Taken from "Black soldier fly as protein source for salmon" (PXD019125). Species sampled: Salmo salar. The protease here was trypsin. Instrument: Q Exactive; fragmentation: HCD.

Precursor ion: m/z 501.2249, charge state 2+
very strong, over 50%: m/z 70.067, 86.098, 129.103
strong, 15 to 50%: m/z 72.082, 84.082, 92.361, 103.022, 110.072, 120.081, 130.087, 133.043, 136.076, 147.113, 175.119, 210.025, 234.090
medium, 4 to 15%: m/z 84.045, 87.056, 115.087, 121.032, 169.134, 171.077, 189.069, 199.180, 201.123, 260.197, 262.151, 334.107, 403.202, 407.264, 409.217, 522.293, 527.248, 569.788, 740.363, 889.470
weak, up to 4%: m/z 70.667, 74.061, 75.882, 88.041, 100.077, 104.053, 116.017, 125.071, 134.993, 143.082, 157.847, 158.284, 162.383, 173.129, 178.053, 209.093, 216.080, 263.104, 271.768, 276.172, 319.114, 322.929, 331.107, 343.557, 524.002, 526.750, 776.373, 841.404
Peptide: C(cam)TSMDFLK, probability 99%
Error: -0.5 ppm
Share of listed intensity explained: 49%
Cleavages seen: 6 of 7
Residues whose order the peaks leave open: S3-M4
Peaks accounted for:
immonium K-NH3	84.082
immonium L/I	86.098
immonium D	88.041
immonium M	104.053
immonium F	120.081
y1-H2O+	129.103
y1-NH3+	130.087
a1+	133.043
y1+	147.113
a2+	234.090
y2+	260.197
b3-H2O+	331.107
int SMD	334.107
y3+	407.264
y4+	522.293
y6+	740.363
y7+	841.404